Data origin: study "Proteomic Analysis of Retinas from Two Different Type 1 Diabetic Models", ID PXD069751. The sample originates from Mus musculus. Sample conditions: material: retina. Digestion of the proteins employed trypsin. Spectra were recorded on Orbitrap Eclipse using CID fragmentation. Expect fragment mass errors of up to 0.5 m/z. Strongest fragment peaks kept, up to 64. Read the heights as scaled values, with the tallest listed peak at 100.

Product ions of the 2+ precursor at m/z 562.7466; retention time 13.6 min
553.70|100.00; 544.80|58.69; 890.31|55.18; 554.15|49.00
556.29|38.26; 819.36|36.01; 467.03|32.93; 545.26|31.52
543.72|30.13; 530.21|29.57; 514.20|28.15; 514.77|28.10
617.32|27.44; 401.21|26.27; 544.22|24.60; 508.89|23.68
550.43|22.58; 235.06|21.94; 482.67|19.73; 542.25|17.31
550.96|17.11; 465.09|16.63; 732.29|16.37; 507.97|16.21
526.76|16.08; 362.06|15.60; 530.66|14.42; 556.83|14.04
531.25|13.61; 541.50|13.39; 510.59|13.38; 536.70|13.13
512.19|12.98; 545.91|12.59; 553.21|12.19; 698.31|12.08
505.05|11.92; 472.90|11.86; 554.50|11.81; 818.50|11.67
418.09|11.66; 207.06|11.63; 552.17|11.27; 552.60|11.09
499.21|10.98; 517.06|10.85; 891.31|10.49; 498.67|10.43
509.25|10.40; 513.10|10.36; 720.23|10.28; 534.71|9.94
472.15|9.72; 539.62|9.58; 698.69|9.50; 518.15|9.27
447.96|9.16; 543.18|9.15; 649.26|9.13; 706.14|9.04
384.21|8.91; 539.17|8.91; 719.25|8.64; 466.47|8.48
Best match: YAASDSEPER
Confidence: near certain, 99%
Not ruled out: -
Chemical formula: C46H69N13O20
Monoisotopic mass: 1123.4782 Da
Precursor mass error: +0.4 ppm
Backbone bonds with an ion: 6 of 9
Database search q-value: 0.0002
From protein: Caskin-1 (Caskin1, Q6P9K8)
Protein positions: 888-897
Taxon: Mus musculus
Stretches of unproven order: Y1-A2, P8-R10
Fragment ions:
a2	207.06
b2	235.06
y3-NH3	384.21
y3	401.21
y4-H2O	512.19
y4	530.21
prec-H2O^2	553.70
y5	617.32
y6	732.29
y7	819.36
y8	890.31
y8 13C	891.31